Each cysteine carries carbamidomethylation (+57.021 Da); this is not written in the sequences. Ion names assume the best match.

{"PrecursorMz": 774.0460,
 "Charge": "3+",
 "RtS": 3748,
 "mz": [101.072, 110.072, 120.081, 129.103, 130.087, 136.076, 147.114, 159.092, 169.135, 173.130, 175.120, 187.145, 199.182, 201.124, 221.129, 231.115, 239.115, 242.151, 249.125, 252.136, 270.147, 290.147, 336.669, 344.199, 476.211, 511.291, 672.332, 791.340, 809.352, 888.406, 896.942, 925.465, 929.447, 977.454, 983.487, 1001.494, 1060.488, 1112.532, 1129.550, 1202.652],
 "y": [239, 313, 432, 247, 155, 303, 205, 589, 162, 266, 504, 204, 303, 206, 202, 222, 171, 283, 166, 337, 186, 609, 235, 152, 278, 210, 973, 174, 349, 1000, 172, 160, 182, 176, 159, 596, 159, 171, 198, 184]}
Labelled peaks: 101.07 (imm. Q); 120.08 (imm. F); 173.13 (int. LS-CO); 175.12 (y1); 201.12 (int. LS); 221.13 (a2); 231.12 (b2-H2O); 242.15 (int. LQ); 249.13 (b2); 252.14 (int. PAT-H2O); 270.15 (int. PAT); 290.15 (y2); 336.67 (y6^2+); 344.20 (b3-H2O); 476.21 (y4); 511.29 (int. PATLQ); 672.33 (y6); 791.34 (b7-H2O); 809.35 (b7); 888.41 (y8); 977.45 (b9); 983.49 (y9-H2O); 1001.49 (y9); 1060.49 (b10-H2O); 1112.53 (y10-NH3); 1129.55 (y10)
Candidate peptides: {"FTLSCAEPATLQLDTPVADDR": "99%"}
Modified residues: only the fixed ones
Molecular formula: C99H158N26O36S
Share of listed intensity explained: 72%
Bonds covered: 10 of 20
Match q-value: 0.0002
Measured neutral mass: 2319.116 Da
Residues the ladder does not order: F1-T2, L3-E7, P8-A9, T10-L11, D14-T15, P16-V17, A18-D19

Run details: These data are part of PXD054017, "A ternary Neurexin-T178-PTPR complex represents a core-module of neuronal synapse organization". Species in the dataset: Mus musculus and Rattus norvegicus. Enzyme used for proteolysis: trypsin. Fragmentation | HCD.